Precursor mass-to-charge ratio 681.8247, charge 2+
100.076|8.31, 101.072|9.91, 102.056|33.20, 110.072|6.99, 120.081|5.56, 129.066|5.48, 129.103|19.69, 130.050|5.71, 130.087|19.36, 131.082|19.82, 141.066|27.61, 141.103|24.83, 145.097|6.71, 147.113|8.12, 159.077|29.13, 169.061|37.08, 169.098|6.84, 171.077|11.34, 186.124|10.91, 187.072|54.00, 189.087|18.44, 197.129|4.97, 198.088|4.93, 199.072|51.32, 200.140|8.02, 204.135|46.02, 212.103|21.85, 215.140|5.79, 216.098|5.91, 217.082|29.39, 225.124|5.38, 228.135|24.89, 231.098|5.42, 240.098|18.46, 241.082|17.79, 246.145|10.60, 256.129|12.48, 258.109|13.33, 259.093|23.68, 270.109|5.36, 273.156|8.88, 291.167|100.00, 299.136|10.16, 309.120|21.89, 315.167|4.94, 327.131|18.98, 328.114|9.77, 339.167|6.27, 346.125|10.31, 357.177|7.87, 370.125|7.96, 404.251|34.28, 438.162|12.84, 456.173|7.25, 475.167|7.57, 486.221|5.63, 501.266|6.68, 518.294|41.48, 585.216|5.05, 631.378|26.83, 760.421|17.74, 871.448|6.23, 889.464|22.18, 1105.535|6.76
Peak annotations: none
Best hit: unknown

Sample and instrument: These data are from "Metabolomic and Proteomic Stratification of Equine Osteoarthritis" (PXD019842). The analysed material came from Equus caballus. The sample: material: synovial fluid; extract: native (no depletion). Proteins were digested with trypsin. For these measurements the instrument was Q Exactive.